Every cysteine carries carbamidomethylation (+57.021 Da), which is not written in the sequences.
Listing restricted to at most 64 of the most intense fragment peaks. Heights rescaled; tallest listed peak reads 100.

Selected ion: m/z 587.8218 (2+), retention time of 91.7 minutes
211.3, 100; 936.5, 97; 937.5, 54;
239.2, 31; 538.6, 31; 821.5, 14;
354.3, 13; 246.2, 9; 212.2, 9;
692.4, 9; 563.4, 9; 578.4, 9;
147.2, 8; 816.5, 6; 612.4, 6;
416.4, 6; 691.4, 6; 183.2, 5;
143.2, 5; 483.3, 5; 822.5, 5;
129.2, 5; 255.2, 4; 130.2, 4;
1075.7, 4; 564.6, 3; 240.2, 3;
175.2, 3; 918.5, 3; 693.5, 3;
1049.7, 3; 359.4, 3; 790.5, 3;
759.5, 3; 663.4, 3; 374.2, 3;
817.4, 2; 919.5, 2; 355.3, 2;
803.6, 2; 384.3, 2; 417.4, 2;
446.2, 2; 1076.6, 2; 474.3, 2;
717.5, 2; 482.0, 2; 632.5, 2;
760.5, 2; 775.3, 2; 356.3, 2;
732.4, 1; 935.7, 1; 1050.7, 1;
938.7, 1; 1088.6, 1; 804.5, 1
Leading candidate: (+26)-VLDEEFGIVK (0.75)
Assigned peaks:
211.3, 100 <a2>; 936.5, 97 <y8>; 937.5, 54 <y8 isotope>;
239.2, 31 <b2>; 538.6, 31 <?>; 821.5, 14 <y7>;
354.3, 13 <b3>; 246.2, 9 <y2>; 212.2, 9 <?>;
692.4, 9 <y6>; 563.4, 9 <y5>; 578.4, 9 <prec-H2O²⁺>;
147.2, 8 <y1>; 816.5, 6 <b7>; 612.4, 6 <b5>;
416.4, 6 <y4>; 691.4, 6 <?>; 183.2, 5 <?>;
143.2, 5 <?>; 483.3, 5 <b4>; 822.5, 5 <y7 isotope>;
129.2, 5 <y1-H2O>; 255.2, 4 <?>; 130.2, 4 <?>;
1075.7, 4 <?>; 564.6, 3 <y5 isotope>; 240.2, 3 <?>;
175.2, 3 <?>; 918.5, 3 <y8-H2O>; 693.5, 3 <y6 isotope>;
1049.7, 3 <y9>; 359.4, 3 <y3>; 790.5, 3 <?>;
759.5, 3 <b6>; 663.4, 3 <?>; 374.2, 3 <?>;
817.4, 2 <b7 isotope>; 919.5, 2 <?>; 355.3, 2 <b3 isotope>;
803.6, 2 <y7-H2O>; 384.3, 2 <?>; 417.4, 2 <y4 isotope>;
446.2, 2 <?>; 1076.6, 2 <?>; 474.3, 2 <?>;
717.5, 2 <?>; 482.0, 2 <?>; 632.5, 2 <?>;
760.5, 2 <?>; 775.3, 2 <?>; 356.3, 2 <?>;
732.4, 1 <?>; 935.7, 1 <?>; 1050.7, 1 <y9 isotope>;
938.7, 1 <?>; 1088.6, 1 <?>; 804.5, 1 <?>

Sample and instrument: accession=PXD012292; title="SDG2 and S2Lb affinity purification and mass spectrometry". Biological source: Arabidopsis thaliana. Experimental condition: material: seedlings; time: 10 days old. The protein sample was treated with trypsin for digestion. Spectrometer: Orbitrap Fusion. Fragment tolerance: 0.5 m/z.